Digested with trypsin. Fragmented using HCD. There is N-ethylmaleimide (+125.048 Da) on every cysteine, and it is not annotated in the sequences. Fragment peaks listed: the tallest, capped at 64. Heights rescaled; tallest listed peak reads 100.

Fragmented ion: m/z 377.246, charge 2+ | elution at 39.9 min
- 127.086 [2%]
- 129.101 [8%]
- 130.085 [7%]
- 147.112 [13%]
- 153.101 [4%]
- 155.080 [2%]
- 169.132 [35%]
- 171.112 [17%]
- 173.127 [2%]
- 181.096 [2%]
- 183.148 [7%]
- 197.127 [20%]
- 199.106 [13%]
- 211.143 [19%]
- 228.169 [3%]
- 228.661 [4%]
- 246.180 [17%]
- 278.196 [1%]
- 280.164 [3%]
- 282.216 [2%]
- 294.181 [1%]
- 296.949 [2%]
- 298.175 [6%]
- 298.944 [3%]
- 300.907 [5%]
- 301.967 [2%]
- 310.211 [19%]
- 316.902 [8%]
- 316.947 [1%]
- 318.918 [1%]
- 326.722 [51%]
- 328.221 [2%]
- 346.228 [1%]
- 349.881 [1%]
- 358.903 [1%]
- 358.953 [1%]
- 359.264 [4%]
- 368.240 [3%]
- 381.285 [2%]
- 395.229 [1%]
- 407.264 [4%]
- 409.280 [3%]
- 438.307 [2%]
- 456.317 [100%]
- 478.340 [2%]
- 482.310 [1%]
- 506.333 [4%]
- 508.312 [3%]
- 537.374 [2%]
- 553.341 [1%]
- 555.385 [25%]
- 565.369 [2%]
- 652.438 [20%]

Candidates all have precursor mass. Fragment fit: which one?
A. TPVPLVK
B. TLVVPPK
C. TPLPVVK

A: TPVPLVK.

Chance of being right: 99%
Annotated peaks: {"y1": 147.112, "y2": 246.180, "y3": 359.264, "y4": 456.317, "y4++": 228.661, "y5": 555.385, "y5++": 278.196, "y6": 652.438, "y6++": 326.722, "b2": 199.106, "b3": 298.175, "b4": 395.229, "b5": 508.312, "y1-H2O": 129.101, "y1-NH3": 130.085, "y2-H2O": 228.169, "y4-H2O": 438.307, "b2-H2O": 181.096, "b3-H2O": 280.164, "a2": 171.112, "parent-H2O++": 368.240, "internal PV-CO": 169.132, "internal PL-CO": 183.148, "internal PV": 197.127, "internal PL": 211.143, "internal PVP": 294.181, "internal VPL": 310.211, "internal PVPL": 407.264, "internal VPLV": 409.280, "internal PVPLV": 506.333}